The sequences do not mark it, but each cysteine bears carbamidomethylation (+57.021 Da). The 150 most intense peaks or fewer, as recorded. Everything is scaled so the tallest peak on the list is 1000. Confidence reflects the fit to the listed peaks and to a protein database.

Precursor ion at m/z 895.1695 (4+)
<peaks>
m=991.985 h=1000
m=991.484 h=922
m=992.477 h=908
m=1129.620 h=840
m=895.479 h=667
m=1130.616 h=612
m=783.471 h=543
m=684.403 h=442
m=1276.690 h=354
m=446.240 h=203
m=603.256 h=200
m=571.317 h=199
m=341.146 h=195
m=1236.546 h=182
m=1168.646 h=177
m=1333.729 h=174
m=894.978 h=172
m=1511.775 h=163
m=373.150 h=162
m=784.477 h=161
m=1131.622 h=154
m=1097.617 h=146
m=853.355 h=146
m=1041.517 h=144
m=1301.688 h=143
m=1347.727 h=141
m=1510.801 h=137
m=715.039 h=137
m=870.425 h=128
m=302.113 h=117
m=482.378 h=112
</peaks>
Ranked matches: {"QMGQTGGSYENQAYQIDFGNGYASNIVINNVPK": "60%"}
Neutral mass: 3576.649 Da
Fragment annotation: 571.32 = y5, 603.26 = b6, 684.40 = y6, 783.47 = y7, 784.48 = y7 13C, 1097.62 = y10, 1168.65 = y11

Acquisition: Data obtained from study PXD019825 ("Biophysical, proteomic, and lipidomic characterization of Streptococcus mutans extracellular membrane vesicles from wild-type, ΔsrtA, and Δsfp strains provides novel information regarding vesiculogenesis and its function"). Species sampled: Streptococcus mutans serotype C. Conditions of this sample: material: cytoplasmic membrane; medium: Terleckyj defined medium; genotype: srtA deletion. Proteolysis: trypsin. The measurements were made on Q Exactive HF.